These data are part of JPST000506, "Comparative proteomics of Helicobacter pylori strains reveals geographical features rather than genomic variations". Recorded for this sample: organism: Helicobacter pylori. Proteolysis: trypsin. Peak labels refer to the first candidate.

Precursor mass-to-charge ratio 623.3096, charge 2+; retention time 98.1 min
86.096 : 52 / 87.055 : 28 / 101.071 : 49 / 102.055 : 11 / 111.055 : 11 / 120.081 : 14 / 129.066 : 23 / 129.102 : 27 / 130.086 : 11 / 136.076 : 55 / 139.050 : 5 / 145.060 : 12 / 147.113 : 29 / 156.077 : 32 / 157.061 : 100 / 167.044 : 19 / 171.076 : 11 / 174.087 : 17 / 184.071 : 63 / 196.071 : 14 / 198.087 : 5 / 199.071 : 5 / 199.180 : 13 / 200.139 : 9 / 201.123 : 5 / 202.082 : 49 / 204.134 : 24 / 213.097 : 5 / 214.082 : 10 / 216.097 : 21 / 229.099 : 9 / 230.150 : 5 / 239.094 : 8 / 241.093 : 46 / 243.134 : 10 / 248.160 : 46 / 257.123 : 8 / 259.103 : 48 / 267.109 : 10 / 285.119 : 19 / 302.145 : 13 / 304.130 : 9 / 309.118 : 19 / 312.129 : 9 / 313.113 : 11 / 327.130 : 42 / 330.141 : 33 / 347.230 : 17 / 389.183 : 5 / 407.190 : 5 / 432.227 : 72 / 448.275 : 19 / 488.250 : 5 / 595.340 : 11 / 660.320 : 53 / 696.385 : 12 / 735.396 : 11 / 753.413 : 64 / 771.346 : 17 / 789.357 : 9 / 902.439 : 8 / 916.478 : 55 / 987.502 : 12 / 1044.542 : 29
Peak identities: y1 +K (147.113), y2 +T (248.160), y3 +V (347.230), y4 +T (448.275), y5 +F (595.340), y6 +T (696.385), y7 +G (753.413), y8 +Y (916.478), y9 +A (987.502), y10 +G (1044.542), b2 +[+57.0215]-GS (202.082), b3 +G (259.103), b4 +A (330.141), y1-H2O (129.102), y1-NH3 (130.086), y2-H2O (230.150), y7-H2O (735.396), b2-H2O (184.071), b3-H2O (241.093), b4-H2O (312.129), a1 (87.055), a2 (174.087), a4 (302.145), internal-GA-CO (101.071), internal-GA (129.066), internal-SG (145.060), internal-SGA-H2O (198.087), internal-TV (201.123), internal-SGA (216.097), internal-GTFT (407.190), imm(F) (120.081), imm(Y) (136.076)
Shortlist:
1) [+57.0215]-GSGAYGTFTVTK (moderate)
Precursor neutral mass: 1244.605 Da